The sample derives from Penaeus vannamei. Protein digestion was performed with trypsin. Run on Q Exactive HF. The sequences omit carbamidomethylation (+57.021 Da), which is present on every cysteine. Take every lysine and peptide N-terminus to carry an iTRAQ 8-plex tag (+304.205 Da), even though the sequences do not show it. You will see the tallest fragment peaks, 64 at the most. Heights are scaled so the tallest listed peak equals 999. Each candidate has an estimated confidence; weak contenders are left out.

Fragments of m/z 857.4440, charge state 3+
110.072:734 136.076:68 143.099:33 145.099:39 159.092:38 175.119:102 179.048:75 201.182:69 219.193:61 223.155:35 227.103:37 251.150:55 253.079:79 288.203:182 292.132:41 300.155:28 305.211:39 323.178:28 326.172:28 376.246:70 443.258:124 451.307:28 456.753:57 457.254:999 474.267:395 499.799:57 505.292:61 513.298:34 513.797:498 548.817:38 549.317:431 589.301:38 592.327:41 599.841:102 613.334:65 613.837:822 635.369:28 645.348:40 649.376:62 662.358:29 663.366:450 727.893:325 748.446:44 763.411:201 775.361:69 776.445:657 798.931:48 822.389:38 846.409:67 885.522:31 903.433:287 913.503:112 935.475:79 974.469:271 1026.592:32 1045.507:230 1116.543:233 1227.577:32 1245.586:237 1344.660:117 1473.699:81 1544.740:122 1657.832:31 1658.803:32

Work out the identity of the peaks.
110.072	imm H
159.092	imm W
175.119	y1
223.155	internal LH-CO
251.150	internal LH
288.203	y2
300.155	internal AEV
305.211	cleaved tag
376.246	b1
457.254	b6(2+)
474.267	y4
505.292	b2
513.797	b7(2+)
549.317	b8(2+)
592.327	b3
613.837	b9(2+)
635.369	a4
645.348	b4-H2O
663.366	b4
727.893	b11(2+)
748.446	a5
763.411	b12(2+)
776.445	b5
798.931	b13(2+)
846.409	y7
903.433	y8
913.503	b6
974.469	y9
1026.592	b7
1045.507	y10
1116.543	y11
1227.577	y12-H2O
1245.586	y12
1344.660	y13
1473.699	y14
1544.740	y15
1657.832	y16

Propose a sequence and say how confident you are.
AESALHLAEVEAAAGAWDGEIR
Estimated confidence: 0.99
Lower-ranked matches: none found

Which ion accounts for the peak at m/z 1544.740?
Peak at m/z 1544.740, assigned y15: the last 15 residues (AEVEAAAGAWDGEIR), charge 1+.

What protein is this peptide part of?
ubiquitinyl hydrolase 1 (C7M84_012369, A0A423SYU4), residues 145 to 166.

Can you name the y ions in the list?
y1, y2, y4, y7, y8, y9, y10, y11, y12, y13, y14, y15 and y16.

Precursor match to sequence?
Calc. m/z 857.4433, error +0.9 ppm.